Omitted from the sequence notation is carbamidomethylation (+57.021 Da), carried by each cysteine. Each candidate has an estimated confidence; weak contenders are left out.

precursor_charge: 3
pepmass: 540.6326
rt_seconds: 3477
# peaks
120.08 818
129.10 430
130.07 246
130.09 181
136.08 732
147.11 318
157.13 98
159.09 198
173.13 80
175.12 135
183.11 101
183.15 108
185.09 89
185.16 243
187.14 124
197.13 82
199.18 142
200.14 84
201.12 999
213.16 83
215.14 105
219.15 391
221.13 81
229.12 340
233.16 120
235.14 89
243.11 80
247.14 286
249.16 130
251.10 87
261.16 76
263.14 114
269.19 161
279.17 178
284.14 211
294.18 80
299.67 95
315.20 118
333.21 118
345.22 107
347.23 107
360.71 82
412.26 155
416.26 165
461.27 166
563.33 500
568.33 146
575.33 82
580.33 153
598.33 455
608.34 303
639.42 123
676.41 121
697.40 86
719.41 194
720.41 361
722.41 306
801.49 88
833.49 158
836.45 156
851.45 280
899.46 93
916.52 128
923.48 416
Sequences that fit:
#1 KSVPWVSDLFNTVK (99%)
PTMs: none
Chemical formula: C76H118N18O21
Mass error: +2.5 ppm
Bonds covered: 10 of 13
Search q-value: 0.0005
Source protein: Uncharacterized protein (PSYICH_LOCUS14928, A0A9P0GMS7)
Location: 1257-1270
Observed mass: 1618.876 Da
Order not shown by the fragments: K1-V3, T12-V13
Fragment matches:
120.08: immonium F
129.10: y1-H2O
130.09: y1-NH3
147.11: y1
159.09: immonium W
299.67: b5^2
315.20: b3
347.23: y3
412.26: b4
461.27: y4
580.33: b5-H2O
598.33: b5
608.34: y5
697.40: b6
836.45: y7
899.46: b8
923.48: y8

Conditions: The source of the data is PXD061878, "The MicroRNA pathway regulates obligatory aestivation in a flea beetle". The sample under study is from Psylliodes chrysocephalus. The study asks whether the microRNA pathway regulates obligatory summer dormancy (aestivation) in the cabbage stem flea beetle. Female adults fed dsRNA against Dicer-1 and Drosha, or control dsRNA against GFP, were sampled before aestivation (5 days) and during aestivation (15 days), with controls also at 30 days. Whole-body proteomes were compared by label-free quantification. Conditions of this sample: material: whole body, adult females (pool of 4). Digestion enzyme: trypsin. Instrument: Q Exactive; fragmentation: HCD.